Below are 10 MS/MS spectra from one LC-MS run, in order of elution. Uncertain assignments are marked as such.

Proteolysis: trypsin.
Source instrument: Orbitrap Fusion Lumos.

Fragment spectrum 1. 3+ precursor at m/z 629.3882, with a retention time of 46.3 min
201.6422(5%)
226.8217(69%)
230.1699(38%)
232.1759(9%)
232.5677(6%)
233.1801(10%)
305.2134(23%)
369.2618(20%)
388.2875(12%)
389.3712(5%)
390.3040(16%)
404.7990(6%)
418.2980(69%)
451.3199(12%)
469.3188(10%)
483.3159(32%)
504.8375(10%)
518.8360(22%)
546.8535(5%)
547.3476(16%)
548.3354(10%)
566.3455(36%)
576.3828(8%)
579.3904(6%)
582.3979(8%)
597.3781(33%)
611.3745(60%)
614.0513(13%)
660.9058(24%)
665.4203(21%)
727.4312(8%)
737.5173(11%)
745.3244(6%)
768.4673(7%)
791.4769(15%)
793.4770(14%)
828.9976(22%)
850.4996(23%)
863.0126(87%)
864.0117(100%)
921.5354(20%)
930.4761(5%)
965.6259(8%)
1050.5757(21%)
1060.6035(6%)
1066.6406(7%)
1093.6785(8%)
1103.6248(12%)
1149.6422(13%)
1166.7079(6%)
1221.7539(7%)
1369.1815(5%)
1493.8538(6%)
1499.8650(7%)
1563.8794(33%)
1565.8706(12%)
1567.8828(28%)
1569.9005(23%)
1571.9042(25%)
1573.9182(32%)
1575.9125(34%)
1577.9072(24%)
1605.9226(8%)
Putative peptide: (+304.21)-K(+304.21)VEAGQVS(+27.99)K(+304.21)
Confidence: 90%
Peaks accounted for:
611.3745 → b6 2+
566.3455 → y2
483.3159 → b3 2+
660.9058 → b7 2+
305.2134 → whole tag
850.4996 → y5
518.8360 → b4 2+
1050.5757 → y7
665.4203 → y3
369.2618 → b1 2+
921.5354 → y6
547.3476 → b5 2+
793.4770 → y4
1149.6422 → y8
451.3199 → y1
737.5173 → b1
548.3354 → y2-H2O
1093.6785 → b5
965.6259 → b3
1221.7539 → b6

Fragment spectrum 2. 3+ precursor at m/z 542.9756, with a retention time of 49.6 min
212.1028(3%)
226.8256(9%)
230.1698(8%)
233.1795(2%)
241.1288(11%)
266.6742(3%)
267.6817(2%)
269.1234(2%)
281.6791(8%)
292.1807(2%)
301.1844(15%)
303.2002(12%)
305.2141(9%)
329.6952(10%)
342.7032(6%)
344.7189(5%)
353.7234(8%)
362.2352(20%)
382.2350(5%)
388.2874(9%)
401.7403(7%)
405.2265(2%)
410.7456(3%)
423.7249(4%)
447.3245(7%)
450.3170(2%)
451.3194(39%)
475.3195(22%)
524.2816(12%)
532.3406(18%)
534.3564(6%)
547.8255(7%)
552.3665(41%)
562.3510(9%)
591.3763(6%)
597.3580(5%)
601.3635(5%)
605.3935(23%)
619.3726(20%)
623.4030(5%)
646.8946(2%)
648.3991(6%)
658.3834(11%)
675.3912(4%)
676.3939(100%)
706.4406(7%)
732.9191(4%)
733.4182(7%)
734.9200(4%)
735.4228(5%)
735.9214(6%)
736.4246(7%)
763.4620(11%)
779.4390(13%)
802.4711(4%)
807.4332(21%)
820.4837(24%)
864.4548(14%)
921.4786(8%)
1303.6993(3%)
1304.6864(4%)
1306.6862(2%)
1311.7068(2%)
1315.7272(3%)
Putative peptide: no peptide assigned

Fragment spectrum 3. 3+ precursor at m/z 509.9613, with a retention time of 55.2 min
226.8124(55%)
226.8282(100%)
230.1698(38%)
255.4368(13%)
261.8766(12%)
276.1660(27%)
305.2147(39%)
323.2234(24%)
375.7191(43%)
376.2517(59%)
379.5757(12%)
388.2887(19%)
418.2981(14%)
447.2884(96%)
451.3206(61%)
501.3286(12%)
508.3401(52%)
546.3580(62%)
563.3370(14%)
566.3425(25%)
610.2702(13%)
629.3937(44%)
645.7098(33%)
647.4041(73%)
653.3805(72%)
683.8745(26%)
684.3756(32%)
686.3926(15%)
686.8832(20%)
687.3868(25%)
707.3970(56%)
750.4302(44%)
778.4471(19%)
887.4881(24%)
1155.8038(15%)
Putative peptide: (+304.21)-AAVTMPSS(+27.99)K(+304.21)
Confidence: 85%
Lower-ranked matches: (+304.21)-AAVTMPS(+27.99)SK(+304.21) 5%
The fragments leave the site open.
Peaks accounted for for the first candidate:
447.2884 → b2
647.4041 → b4
653.3805 → y3
546.3580 → b3
451.3206 → y1
376.2517 → b1
629.3937 → b4-H2O
750.4302 → y4
375.7191 → y4 2+
305.2147 → whole tag
566.3425 → y2
778.4471 → b5

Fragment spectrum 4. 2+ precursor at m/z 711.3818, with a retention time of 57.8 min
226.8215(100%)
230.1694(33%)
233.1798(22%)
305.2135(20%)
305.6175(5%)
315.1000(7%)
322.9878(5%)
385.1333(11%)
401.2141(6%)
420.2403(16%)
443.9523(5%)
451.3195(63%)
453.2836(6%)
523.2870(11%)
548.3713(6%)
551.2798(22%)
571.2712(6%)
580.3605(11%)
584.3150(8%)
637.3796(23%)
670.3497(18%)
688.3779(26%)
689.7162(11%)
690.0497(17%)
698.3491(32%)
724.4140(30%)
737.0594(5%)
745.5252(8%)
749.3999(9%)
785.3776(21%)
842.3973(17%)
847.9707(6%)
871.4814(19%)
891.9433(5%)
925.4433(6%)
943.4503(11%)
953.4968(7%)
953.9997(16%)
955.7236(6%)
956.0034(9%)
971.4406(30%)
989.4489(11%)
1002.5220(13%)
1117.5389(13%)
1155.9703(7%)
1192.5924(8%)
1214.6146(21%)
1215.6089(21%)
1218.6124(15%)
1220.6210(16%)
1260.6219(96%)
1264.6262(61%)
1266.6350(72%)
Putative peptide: (+304.21)-S(+27.99)MFSGEK(+304.21)
Confidence: 90%
Peaks accounted for:
451.3195 → y1
698.3491 → b3
971.4406 → b6
724.4140 → y4
637.3796 → y3
551.2798 → b2
785.3776 → b4
305.2135 → whole tag
871.4814 → y5
670.3497 → a3
842.3973 → b5
420.2403 → b1
1002.5220 → y6
580.3605 → y2
523.2870 → a2
943.4503 → a6

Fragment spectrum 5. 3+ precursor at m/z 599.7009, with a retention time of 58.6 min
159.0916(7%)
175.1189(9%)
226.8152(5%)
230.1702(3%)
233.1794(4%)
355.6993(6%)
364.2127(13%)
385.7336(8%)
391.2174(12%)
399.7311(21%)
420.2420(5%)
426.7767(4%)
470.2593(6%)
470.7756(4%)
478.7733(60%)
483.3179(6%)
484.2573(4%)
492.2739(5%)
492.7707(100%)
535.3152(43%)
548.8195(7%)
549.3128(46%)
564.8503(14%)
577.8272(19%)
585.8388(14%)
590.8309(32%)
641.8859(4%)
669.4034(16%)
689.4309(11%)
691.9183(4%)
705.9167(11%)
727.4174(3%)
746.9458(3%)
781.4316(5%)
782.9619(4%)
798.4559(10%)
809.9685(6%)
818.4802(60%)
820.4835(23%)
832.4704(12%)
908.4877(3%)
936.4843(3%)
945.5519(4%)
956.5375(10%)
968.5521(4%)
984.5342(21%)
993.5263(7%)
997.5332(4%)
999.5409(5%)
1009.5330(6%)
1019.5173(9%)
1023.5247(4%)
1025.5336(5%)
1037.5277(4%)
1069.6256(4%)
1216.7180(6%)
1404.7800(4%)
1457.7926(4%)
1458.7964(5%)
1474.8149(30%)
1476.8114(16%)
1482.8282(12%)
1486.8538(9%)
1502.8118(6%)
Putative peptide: (+304.21)-DK(+304.21)IYPGQVLR
Confidence: 90%
Peaks accounted for:
669.4034 → y6
564.8503 → b4 2+
832.4704 → y7
705.9167 → b7 2+
689.4309 → y9 2+
175.1189 → y1
483.3179 → b3 2+
420.2420 → b1
945.5519 → y8
641.8859 → b6 2+
426.7767 → b2 2+

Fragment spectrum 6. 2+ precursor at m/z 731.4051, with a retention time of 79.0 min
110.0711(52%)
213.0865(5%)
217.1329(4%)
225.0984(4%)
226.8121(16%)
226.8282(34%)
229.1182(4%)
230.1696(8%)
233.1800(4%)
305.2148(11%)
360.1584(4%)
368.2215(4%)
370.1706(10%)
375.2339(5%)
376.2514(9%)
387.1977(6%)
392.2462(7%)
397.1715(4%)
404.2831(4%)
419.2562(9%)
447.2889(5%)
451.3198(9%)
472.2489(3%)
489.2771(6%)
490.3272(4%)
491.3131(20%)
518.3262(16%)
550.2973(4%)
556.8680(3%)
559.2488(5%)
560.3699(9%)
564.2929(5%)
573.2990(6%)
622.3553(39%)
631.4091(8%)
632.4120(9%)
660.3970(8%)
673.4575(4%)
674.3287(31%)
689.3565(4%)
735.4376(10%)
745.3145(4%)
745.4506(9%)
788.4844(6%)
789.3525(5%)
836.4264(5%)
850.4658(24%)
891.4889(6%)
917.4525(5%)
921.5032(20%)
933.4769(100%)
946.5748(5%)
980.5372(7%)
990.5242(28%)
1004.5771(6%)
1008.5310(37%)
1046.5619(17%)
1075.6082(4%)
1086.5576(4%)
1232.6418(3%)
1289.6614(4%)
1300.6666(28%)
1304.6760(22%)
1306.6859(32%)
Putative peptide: (+304.21)-AALIDCLAPDR
Confidence: 90%
Peaks accounted for:
674.3287 → y6
305.2148 → whole tag
370.1706 → y3-NH3
560.3699 → b3
376.2514 → b1
891.4889 → b6
788.4844 → b5
1004.5771 → b7
387.1977 → y3
789.3525 → y7
447.2889 → b2
1075.6082 → b8
1086.5576 → y10
673.4575 → b4

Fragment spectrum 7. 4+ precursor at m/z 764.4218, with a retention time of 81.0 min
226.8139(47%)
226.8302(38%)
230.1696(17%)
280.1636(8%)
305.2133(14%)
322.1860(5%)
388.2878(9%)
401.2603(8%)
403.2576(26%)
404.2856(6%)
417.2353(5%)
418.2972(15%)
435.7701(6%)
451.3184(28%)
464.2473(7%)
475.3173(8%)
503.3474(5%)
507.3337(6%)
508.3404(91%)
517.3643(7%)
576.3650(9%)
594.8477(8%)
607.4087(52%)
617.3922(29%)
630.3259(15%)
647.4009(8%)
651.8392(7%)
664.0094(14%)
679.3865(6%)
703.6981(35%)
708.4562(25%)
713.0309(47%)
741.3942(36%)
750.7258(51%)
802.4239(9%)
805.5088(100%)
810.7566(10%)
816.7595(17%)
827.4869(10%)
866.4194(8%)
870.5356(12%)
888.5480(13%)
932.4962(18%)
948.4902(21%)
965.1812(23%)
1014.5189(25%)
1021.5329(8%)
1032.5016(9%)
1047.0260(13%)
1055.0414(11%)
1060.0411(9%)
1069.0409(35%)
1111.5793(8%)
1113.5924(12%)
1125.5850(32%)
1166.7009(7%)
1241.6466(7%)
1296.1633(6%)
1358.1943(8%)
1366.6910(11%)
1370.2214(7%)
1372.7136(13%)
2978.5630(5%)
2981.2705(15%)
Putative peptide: (+304.21)-LGTAEGDAWNK(+304.21)DTFIPTVGK(+304.21) with a sodium ion in place of a proton (+21.982 Da); the site is not settled
Confidence: 90%
Peaks accounted for:
805.5088 → y5
508.3404 → y2
607.4087 → y3
1069.0409 → b14 2+
1125.5850 → b15 2+
451.3184 → y1
403.2576 → y5 2+
708.4562 → y4
948.4902 → b7
418.2972 → b1
305.2133 → whole tag
1060.0411 → b14-H2O 2+
576.3650 → b3
647.4009 → b4
475.3173 → b2
1166.7009 → y8
679.3865 → y12 3+

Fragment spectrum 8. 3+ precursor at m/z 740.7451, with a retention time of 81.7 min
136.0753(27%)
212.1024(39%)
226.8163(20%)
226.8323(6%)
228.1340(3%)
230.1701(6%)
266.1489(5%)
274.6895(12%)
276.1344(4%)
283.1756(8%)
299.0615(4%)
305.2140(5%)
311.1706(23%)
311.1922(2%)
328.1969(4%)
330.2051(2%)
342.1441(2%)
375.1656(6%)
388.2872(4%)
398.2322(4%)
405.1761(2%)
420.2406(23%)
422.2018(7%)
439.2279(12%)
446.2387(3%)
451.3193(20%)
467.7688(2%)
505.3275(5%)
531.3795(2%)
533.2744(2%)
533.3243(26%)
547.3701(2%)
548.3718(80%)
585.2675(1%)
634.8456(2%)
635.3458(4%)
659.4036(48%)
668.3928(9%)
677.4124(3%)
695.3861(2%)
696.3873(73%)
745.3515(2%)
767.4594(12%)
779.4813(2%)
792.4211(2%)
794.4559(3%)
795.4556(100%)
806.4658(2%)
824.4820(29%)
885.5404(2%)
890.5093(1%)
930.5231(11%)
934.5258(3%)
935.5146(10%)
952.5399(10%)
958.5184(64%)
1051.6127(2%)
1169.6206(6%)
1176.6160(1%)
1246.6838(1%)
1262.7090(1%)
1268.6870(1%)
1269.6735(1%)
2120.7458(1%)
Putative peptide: (+304.21)-DIYVYPNVQFT(+27.99)PK(+304.21)
Confidence: 90%
Peaks accounted for:
795.4556 → b4
548.3718 → y2
696.3873 → b3
958.5184 → b5
659.4036 → y3-H2O
212.1024 → PN internal
824.4820 → y4
136.0753 → immonium Y
533.3243 → b2
311.1706 → PNV internal
420.2406 → b1
451.3193 → y1
274.6895 → y2 2+
767.4594 → a4
439.2279 → PNVQ internal
930.5231 → a5
935.5146 → y5-NH3
952.5399 → y5
668.3928 → a3
1169.6206 → b7
375.1656 → YPN internal
305.2140 → whole tag
505.3275 → a2
276.1344 → QF internal
228.1340 → VQ internal
677.4124 → y3
934.5258 → y5-H2O
330.2051 → y3-H2O 2+
405.1761 → QFT(+27.99) internal
467.7688 → y5-H2O 2+
1051.6127 → y6
806.4658 → y4-H2O
1268.6870 → b8
1262.7090 → y8

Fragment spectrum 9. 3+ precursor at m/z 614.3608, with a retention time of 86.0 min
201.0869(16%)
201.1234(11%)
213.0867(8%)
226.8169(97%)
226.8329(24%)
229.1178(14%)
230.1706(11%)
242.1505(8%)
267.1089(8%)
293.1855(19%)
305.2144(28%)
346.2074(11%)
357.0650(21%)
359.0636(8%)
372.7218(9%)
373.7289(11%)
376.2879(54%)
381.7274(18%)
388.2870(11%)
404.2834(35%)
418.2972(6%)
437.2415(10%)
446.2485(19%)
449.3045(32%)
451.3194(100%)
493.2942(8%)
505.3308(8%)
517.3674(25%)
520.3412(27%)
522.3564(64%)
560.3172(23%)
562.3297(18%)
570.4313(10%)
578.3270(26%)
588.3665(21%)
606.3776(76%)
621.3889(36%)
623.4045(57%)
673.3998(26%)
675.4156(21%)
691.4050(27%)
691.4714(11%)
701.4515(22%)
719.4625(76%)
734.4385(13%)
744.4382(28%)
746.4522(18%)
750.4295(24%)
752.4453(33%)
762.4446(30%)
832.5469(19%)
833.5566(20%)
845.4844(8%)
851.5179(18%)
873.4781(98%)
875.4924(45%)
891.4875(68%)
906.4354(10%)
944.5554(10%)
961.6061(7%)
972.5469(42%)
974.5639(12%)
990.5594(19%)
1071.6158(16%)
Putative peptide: (+304.21)-W(+15.99)ALAEVVETAK(+304.21)
Confidence: 70%
Lower-ranked matches: something unlisted 30%
Peaks accounted for:
451.3194 → y1
873.4781 → b5-H2O
606.3776 → y3-NH3
891.4875 → b5
522.3564 → y2
623.4045 → y3
972.5469 → b6-H2O
752.4453 → y4
762.4446 → b4
744.4382 → b4-H2O
305.2144 → whole tag
691.4050 → b3
673.3998 → b3-H2O
578.3270 → b2
560.3172 → b2-H2O
990.5594 → b6
851.5179 → y5
1071.6158 → b7-H2O
201.0869 → AE internal
229.1178 → EV internal
734.4385 → y4-H2O
201.1234 → EV-CO internal
505.3308 → y2-NH3

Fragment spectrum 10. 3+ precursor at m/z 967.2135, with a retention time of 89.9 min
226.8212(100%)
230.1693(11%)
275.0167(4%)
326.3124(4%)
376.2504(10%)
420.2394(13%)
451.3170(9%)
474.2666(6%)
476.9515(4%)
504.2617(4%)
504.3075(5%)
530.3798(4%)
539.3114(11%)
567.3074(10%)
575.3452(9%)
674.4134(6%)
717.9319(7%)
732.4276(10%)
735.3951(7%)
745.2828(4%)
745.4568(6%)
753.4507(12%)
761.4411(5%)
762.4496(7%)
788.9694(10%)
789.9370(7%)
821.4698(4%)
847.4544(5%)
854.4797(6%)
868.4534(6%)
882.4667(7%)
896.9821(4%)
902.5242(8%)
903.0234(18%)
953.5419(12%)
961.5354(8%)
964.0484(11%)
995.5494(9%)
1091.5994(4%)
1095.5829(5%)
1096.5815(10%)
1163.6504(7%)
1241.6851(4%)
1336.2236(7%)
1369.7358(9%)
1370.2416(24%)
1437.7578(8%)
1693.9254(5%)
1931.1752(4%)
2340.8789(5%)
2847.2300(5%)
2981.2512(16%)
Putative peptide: (+304.21)-AQAVSPDGK(+304.21)LIDDFLFVTTPR with an M+1 precursor
Confidence: 90%
Peaks accounted for:
903.0234 → b12 2+ isotope
376.2504 → b1
1096.5815 → y9 isotope
575.3452 → b3
902.5242 → b12 2+
1163.6504 → b16 2+
762.4496 → b5 isotope
674.4134 → b4
474.2666 → y4
1095.5829 → y9
504.3075 → b2
761.4411 → b5